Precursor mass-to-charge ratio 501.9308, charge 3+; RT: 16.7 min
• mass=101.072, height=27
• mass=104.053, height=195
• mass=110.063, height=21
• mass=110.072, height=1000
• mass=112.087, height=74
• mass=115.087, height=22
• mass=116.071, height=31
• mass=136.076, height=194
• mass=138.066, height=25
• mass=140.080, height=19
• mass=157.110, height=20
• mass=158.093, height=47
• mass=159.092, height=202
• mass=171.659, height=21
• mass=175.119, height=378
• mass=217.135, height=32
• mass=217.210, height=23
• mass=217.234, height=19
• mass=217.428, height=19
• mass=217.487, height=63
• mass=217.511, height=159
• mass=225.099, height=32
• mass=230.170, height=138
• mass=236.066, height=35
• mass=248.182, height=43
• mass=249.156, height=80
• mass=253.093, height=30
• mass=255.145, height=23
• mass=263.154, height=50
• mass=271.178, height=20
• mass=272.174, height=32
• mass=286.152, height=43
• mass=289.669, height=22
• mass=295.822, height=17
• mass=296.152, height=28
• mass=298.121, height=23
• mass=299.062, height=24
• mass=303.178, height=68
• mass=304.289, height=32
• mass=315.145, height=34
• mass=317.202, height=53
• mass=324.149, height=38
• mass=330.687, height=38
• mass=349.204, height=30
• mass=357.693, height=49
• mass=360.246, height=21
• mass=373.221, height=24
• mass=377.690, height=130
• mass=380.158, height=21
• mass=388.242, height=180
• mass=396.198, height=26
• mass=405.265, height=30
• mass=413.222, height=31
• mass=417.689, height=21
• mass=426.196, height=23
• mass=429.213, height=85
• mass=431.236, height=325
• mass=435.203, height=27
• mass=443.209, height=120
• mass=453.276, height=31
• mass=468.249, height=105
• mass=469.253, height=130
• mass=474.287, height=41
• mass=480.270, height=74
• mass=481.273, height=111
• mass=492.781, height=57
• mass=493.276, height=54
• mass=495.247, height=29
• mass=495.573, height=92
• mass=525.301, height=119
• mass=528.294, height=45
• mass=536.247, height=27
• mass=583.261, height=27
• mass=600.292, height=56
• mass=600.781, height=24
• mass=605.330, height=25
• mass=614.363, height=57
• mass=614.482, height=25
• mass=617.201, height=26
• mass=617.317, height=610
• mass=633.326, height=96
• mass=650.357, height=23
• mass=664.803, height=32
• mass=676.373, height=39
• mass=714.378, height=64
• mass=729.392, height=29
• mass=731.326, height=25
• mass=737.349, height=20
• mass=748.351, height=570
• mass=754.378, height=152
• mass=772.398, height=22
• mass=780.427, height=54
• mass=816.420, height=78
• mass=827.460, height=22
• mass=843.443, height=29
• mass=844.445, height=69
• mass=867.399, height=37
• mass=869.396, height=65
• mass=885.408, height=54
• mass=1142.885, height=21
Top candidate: (+229.16)-ASHYSDQLTPR, 98%
Elemental formula: C62[13C]4H103N18[15N]O21
Theoretical neutral mass: 1502.7680 Da
Precursor error: +1.7 ppm
Explained intensity: 32%
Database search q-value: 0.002
Observed mass: 1502.771 Da
Residues whose order the peaks leave open: A1-S2, Q7-L8
Fragment assignments:
110.072	imm H
175.119	y1
136.076	imm Y
388.242	b2
230.170	whole tag
525.301	b3
816.420	y7
112.087	imm R-NH3
614.363	y5
263.154	b3^2+
158.093	y1-NH3
272.174	y2
729.392	y6
101.072	imm Q
373.221	y3
255.145	y2-NH3
360.246	a2
157.110	y1-H2O
Apparently also in the isolation window: (+229.16)-SANMDHWQQR (3+), giving y2 303.178, y3 431.236, y4 617.317, b4 633.326, b5 748.351, y5 754.378, b6 885.408

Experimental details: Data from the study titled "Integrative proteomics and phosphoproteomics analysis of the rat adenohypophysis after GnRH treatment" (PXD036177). The analysed material came from Rattus norvegicus. Conditions of this sample: material: adenohypophysis; multiplexed conditions: negative control and GnRH (gonadorelin) treated. Proteins were digested with trypsin. The instrument in this experiment was Q Exactive HF; ions were fragmented by HCD.